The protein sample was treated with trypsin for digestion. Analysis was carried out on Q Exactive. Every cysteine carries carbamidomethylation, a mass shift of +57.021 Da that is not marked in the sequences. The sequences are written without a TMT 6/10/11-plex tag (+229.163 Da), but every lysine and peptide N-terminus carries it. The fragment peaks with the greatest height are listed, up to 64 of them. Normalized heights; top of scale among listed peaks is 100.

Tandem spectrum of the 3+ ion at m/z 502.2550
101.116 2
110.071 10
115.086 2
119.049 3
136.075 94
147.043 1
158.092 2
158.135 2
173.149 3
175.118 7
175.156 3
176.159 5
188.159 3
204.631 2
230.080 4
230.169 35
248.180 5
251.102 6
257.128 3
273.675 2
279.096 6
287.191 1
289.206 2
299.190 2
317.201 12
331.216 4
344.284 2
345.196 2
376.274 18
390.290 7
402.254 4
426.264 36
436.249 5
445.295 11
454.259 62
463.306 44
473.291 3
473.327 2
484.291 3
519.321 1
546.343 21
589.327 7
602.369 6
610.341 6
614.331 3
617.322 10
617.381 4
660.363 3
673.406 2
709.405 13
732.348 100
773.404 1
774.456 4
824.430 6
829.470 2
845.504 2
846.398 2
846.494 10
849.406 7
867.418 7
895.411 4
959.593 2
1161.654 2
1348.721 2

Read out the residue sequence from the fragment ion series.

Given a precursor m/z of 502.2550 and a charge of 3+, the neutral mass equals 1503.743 Da.

From the C-terminus, the y series, with water plus one proton (19.018) as its origin:
y1 376.274: +357.256 = K(+229.16)
y2 463.306: +87.032 = S
y3 610.341: +147.035 = M(+15.99)
y4 773.404: +163.063 = Y
What remains between the final y ion and the whole peptide (MH+)? 731.35 = a gap, not read here

b series, N-terminal end first, starting from the mass of a proton (1.007):
b1 317.201: +316.194 = S with the terminal +229.16
b2 454.259: +137.058 = H
b3 617.322: +163.063 = Y
b4 732.348: +115.026 = D
b5 895.411: +163.063 = Y
From the last b ion to the whole peptide (MH+ - H2O): 591.33 = a gap, not read here

matched_peptide = SHYDYM[Oxidation]SK; calculated_mass = 1503.743 Da.

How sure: firm
Assignments:
110.071: imm. H
136.075: imm. Y
230.169: cleaved tag
251.102: int. YD-CO
279.096: int. YD
289.206: a1
317.201: b1
376.274: y1
426.264: a2
436.249: b2-H2O
445.295: y2-H2O
454.259: b2
463.306: y2
546.343: y3-CH4SO
589.327: a3
610.341: y3
617.322: b3
709.405: y4-CH4SO
732.348: b4
773.404: y4
824.430: y5-CH4SO
867.418: a5
895.411: b5